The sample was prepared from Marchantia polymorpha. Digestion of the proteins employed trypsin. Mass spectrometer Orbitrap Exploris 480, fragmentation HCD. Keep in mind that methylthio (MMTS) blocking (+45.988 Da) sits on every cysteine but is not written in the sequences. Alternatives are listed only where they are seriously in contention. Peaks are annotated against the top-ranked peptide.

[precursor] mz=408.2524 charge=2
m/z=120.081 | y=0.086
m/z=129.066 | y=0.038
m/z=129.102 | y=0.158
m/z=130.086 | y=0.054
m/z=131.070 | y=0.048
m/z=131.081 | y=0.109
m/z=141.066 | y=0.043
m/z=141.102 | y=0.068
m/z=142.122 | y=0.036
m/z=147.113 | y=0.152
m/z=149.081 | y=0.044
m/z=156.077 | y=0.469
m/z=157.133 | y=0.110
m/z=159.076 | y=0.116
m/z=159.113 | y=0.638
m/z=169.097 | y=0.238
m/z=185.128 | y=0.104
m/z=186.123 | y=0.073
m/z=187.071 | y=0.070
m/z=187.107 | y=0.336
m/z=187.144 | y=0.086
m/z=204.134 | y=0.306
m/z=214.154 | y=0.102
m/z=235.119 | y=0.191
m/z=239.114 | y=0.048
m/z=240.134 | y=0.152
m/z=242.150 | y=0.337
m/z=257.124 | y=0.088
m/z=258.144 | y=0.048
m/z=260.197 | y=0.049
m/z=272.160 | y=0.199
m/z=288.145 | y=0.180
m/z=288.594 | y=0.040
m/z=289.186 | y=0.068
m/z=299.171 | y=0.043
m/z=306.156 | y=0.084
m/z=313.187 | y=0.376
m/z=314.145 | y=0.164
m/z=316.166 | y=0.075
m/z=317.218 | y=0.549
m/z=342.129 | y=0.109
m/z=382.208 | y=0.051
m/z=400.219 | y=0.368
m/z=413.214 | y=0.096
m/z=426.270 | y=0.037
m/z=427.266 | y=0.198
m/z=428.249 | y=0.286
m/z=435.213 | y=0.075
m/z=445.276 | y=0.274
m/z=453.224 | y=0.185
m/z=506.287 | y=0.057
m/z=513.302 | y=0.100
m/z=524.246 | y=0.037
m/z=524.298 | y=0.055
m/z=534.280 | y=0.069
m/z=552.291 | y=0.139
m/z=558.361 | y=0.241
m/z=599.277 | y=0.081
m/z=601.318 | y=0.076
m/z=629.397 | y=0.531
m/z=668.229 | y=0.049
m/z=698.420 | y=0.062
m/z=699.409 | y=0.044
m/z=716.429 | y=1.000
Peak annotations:
* 147.113 = y1
* 204.134 = y2
* 317.218 = y3
* 445.276 = y4
* 558.361 = y5
* 629.397 = y6
* 716.429 = y7
* 187.107 = b2
* 258.144 = b3
* 129.102 = y1-H2O
* 130.086 = y1-NH3
* 186.123 = y2-H2O
* 427.266 = y4-H2O
* 428.249 = y4-NH3
* 698.420 = y7-H2O
* 699.409 = y7-NH3
* 169.097 = b2-H2O
* 240.134 = b3-H2O
* 159.113 = a2
* 131.081 = int(SA-CO)
* 141.066 = int(SA-H2O)
* 157.133 = int(AI-CO)
* 159.076 = int(SA)
* 185.128 = int(AI)
* 214.154 = int(IQ-CO)
* 242.150 = int(IQ)
* 272.160 = int(SAI)
* 299.171 = int(QIG)
* 313.187 = int(AIQ)
* 400.219 = int(SAIQ)
* 426.270 = int(AIQI)
Best match: VSAIQIGK, probability 99%
Elemental formula: C36H66N10O11
Precursor neutral mass: 814.490 Da